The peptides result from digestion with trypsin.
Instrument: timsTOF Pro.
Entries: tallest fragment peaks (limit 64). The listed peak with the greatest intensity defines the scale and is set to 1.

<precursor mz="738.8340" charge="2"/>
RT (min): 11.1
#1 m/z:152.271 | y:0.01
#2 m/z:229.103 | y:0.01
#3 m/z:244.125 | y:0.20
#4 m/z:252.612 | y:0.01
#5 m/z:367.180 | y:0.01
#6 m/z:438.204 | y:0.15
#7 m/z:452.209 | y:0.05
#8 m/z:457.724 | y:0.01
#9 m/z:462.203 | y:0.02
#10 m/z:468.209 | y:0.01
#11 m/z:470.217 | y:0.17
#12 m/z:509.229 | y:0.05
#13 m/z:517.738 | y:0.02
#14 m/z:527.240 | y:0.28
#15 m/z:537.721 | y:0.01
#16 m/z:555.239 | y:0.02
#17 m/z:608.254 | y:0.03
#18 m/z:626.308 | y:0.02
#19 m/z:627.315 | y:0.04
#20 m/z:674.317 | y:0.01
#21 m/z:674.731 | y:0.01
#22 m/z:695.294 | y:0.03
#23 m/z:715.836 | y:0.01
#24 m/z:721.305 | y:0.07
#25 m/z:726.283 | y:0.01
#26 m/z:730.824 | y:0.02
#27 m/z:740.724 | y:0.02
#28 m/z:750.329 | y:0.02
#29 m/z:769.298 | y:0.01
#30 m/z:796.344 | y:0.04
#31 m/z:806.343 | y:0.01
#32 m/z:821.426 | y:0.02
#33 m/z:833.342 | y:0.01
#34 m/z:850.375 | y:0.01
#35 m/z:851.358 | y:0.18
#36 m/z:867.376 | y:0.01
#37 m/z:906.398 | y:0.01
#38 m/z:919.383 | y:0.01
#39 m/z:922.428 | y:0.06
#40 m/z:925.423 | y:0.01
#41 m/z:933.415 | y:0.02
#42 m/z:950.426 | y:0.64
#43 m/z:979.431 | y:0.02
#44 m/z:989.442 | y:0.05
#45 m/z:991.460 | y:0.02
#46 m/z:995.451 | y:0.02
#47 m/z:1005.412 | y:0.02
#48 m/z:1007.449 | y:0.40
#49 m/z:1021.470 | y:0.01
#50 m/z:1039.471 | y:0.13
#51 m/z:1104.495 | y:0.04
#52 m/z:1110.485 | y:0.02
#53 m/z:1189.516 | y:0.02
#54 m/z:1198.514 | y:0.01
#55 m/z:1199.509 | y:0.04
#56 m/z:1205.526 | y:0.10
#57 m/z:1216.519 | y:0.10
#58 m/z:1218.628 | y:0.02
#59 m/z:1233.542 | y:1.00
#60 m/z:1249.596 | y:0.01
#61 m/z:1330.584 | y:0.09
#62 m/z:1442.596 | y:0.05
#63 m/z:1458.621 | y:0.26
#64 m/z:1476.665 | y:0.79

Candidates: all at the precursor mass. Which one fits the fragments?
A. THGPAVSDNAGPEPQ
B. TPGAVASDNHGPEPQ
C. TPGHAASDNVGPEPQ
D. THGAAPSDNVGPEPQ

Select D (THGAAPSDNVGPEPQ). Matches among the b and y ions: 8 for A, 8 for B, 10 for C and 13 for D.

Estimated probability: 0.99
Peak identities: y2 244.125; b5 438.204; y4-H2O 452.209; y4 470.217; y5-H2O 509.229; y5 527.240; y6 626.308; b9-H2O 833.342; b9 851.358; a10 922.428; b10-NH3 933.415; b10 950.426; b11-H2O 989.442; b11 1007.449; y10-H2O 1021.470; y10 1039.471; b12 1104.495; y11 1110.485; b13-NH3 1216.519; b13 1233.542; b14 1330.584; p 1476.665